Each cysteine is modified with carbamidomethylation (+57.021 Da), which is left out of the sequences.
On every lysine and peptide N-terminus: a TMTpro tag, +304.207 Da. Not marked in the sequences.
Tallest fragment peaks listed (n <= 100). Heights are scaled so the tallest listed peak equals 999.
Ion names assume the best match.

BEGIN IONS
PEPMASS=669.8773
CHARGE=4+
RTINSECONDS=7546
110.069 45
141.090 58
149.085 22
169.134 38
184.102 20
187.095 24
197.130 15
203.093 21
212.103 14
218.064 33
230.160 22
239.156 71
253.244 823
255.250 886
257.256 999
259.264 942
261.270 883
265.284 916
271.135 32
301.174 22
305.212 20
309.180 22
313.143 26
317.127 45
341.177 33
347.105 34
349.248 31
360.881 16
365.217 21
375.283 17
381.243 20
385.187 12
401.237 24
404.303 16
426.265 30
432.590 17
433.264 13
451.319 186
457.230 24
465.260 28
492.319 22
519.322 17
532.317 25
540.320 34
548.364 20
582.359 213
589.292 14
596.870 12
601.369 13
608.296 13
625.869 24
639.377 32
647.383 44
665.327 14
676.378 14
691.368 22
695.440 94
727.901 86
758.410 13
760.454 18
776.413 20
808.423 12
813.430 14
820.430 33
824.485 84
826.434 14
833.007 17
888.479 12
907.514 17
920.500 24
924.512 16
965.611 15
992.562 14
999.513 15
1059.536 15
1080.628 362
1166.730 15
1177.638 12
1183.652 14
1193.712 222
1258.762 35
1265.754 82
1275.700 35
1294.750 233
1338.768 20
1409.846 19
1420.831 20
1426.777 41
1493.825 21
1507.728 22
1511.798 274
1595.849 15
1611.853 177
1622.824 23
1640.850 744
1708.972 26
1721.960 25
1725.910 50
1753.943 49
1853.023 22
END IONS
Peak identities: cleaved tag at 305.21, y1+ at 451.32, y2+ at 582.36, b6-NH3++ at 639.38, y3+ at 695.44, b7++ at 727.90, y4+ at 824.49, b3+ at 965.61, b4+ at 1080.63, b5+ at 1193.71, b6+ at 1294.75, b8-H2O+ at 1493.83, b8+ at 1511.80, b9-H2O+ at 1622.82, b9+ at 1640.85, b10+ at 1753.94, b11+ at 1853.02
Possible identities:
1. NKNDLTCGEIVELMK (0.99)
Modifications: only the fixed ones; Formula: C97[13C]21H201N23[15N]6O35S2; Error: -0.3 ppm; Intensity explained: 26%; Backbone bonds with an ion: 12 of 14; Protein: Caspase-3 (CASP 3, C4PFX6); Position in protein: 87-101; Measured neutral mass: 2675.480 Da; Order not shown by the fragments: N1-N3

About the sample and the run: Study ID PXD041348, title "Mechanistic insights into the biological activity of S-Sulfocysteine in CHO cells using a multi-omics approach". Material from Cricetulus griseus was analysed. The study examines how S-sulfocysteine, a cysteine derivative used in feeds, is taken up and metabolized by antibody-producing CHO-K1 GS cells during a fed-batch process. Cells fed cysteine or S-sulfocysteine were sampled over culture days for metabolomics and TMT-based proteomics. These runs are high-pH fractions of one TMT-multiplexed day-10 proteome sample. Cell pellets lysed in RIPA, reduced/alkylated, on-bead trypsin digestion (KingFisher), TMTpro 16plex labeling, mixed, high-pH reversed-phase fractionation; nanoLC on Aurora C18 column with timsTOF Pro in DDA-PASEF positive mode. Sample conditions: run type: fraction series; strain: CHO-K1 GS; material: cells; extract: tryptic peptides, high pH reversed-phase fraction; fraction: fraction 3. Enzyme: trypsin. MS/MS acquired on timsTOF Pro.